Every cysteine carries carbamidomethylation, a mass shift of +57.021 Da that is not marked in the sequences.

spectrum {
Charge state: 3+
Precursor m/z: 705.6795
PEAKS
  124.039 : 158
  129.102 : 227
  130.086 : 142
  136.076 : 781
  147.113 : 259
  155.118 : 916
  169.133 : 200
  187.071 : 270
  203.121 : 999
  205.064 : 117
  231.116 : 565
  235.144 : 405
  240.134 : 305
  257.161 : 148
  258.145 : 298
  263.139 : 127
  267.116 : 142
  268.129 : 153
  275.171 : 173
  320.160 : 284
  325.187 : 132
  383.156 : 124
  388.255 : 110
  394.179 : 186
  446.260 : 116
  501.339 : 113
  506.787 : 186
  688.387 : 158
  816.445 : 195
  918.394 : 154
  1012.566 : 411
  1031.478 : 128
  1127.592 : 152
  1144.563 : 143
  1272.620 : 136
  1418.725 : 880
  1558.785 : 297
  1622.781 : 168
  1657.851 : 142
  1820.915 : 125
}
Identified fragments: [(147.113, "y1"), (275.171, "y2"), (388.255, "y3"), (501.339, "y4"), (1418.725, "y12"), (1622.781, "y14"), (231.116, "b2"), (394.179, "b3"), (129.102, "y1-H2O"), (130.086, "y1-NH3"), (257.161, "y2-H2O"), (258.145, "y2-NH3"), (1558.785, "y14-CH4SO"), (1657.851, "y15-CH4SO"), (1820.915, "y16-CH4SO"), (203.121, "a2"), (205.064, "int GM[Oxidation]"), (235.144, "int YV-CO"), (263.139, "int YV"), (320.160, "int YVG"), (136.076, "imm Y")]
Putative peptide: VMYVGM[Oxidation]PASEDRFDILQK, 90%
Modified residues: oxidation on M6
Formula: C93H147N23O29S2
Precursor error: -0.5 ppm
Share of listed intensity explained: 61%
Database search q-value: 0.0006
From protein: Nuclear valosin-containing protein-like (LOC118267430, A0A2H1WAY0)
Organism: Spodoptera frugiperda
Order not shown by the fragments: V1-M2, G5-M6, P7-D14

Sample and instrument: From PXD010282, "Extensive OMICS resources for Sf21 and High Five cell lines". The study covers Spodoptera frugiperda and Trichoplusia ni. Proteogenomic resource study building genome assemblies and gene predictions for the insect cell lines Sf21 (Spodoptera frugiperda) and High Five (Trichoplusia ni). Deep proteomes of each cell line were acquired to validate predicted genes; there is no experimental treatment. The sample: strain: Sf21; material: cells; extract: tryptic peptides, high pH reversed-phase prefractionated; method: MaxQuant Andromeda peak list, HCD FTMS. The digesting enzyme was trypsin. Processing: isotope clusters collapsed and converted to charge 1; other peaks left as measured.